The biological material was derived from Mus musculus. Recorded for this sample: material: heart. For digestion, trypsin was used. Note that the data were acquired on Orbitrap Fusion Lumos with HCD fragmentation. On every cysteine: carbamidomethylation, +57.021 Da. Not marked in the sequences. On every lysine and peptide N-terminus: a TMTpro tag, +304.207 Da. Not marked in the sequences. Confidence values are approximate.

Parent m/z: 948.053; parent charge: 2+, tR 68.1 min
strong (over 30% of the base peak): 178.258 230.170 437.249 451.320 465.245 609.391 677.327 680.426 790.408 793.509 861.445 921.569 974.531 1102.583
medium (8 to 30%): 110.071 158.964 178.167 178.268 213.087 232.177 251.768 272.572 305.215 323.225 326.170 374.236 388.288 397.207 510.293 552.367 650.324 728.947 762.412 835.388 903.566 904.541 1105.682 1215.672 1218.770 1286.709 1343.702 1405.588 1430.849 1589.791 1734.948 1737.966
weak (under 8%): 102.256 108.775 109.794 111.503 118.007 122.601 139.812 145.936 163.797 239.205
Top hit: CPDIAIQLAGTK
Confidence: confident
Modified residues: only the fixed ones
Matched intensity: 67%
Bonds covered: 10 of 11
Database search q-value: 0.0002
Order taken from the database: P2-D3
Ions assigned: int PD 213.087, whole tag 305.215, int PDI 326.170, int PDIA 397.207, a1 437.249, y1 451.320, b1 465.245, int PDIAI 510.293, y2 552.367, y3 609.391, b3 677.327, y4 680.426, a4 762.412, b4 790.408, y5 793.509, b5 861.445, y6-H2O 903.566, y6-NH3 904.541, y6 921.569, b6 974.531, b7 1102.583, y8 1105.682, b8 1215.672, y9 1218.770, b9 1286.709, y11 1430.849